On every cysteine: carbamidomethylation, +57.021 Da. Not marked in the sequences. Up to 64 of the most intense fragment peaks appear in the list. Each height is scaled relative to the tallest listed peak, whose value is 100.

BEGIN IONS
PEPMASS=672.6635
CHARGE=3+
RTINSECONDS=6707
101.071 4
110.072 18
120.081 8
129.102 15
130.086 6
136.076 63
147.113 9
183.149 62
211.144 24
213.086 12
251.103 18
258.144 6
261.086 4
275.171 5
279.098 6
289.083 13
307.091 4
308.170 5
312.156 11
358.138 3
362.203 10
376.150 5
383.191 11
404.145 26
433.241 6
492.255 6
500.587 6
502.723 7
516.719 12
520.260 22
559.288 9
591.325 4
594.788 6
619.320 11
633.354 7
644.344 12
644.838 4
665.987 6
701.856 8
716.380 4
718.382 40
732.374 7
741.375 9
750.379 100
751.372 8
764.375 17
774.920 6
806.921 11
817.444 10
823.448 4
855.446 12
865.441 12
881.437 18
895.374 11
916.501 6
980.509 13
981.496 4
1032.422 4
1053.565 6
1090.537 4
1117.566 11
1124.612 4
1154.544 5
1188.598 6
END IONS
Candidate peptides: no confident match
Measured neutral mass: 2014.969 Da

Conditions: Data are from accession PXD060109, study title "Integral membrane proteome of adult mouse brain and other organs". The sample comes from Mus musculus. Recorded for this sample: genotype: wild type; material: heart; extract: integral membrane fraction (carbonate-extracted); time: adult. Proteins were cut into peptides with trypsin.